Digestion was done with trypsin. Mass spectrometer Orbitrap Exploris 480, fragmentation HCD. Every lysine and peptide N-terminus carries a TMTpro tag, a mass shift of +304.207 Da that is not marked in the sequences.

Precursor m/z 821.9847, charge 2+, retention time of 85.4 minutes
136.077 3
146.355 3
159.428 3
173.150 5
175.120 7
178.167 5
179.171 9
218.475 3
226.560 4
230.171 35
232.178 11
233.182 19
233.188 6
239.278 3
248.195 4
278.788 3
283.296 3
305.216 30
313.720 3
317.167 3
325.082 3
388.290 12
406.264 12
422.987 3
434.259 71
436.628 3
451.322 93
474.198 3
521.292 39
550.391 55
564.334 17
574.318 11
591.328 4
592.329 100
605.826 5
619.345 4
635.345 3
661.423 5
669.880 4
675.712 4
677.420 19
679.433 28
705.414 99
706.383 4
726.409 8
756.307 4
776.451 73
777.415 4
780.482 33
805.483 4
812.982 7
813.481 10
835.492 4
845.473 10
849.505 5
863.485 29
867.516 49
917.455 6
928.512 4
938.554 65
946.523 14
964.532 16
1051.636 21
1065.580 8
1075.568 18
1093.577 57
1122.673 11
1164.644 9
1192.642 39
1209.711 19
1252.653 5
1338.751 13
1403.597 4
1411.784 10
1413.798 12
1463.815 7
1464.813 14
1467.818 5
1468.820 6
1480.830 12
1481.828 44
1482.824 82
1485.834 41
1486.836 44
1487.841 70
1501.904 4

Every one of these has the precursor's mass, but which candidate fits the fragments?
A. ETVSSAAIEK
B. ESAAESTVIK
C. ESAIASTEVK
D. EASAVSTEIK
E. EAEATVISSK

C - ESAIASTEVK. Compare the matched b and y ions: 4 for A, 8 for B, 18 for C, 6 for D and 4 for E.

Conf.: 99%
Marked peaks: y1 (451.322), y2 (550.391), y3 (679.433), y4 (780.482), y5 (867.516), y6 (938.554), y7 (1051.636), y8 (1122.673), y9 (1209.711), b1 (434.259), b2 (521.292), b3 (592.329), b4 (705.414), b5 (776.451), b6 (863.485), b7 (964.532), b8 (1093.577), b9 (1192.642), y3-H2O (661.423), y5-H2O (849.505), b3-H2O (574.318), b6-H2O (845.473), b7-H2O (946.523), b8-H2O (1075.568), a1 (406.264), a3 (564.334), a4 (677.420), a6 (835.492), a8 (1065.580), a9 (1164.644), precursor-H2O^2 (812.982), cleaved tag (305.216), precursor-H2O^2+i (813.481)